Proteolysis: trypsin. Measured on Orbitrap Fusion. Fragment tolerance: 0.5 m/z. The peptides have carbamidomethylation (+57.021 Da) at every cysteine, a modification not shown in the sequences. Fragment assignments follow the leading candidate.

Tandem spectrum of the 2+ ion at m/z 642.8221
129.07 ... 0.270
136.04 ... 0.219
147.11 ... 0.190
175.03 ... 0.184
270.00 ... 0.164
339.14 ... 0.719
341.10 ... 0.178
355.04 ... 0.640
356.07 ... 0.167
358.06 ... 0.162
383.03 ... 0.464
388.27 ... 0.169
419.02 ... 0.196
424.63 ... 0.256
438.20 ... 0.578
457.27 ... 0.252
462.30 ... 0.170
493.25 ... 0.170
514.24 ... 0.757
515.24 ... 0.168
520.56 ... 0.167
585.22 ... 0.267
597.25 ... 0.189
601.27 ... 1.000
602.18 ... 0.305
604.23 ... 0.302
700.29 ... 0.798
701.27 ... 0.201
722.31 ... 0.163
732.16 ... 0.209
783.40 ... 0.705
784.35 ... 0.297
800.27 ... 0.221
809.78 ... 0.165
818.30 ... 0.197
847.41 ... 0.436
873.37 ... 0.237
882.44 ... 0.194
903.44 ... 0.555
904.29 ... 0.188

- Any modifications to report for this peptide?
  Yes. Modification list: cyclisation to pyroglutamate on the N-terminus and oxidation on M5.

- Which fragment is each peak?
  175.03 y1 +R, 457.27 y5, 514.24 y6 +G, 601.27 y7 +S, 700.29 y8 +V, 847.41 y9 +M(ox), 424.63 y9++, 339.14 b3 +(pyro)-QVQ, 438.20 b4 +V, 585.22 b5 +M(ox), 515.24 y6 M+1, 602.18 y7 M+1, 701.27 y8 M+1

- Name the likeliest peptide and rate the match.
    (pyro)-QVQVM(ox)VSGPGAGR 0.99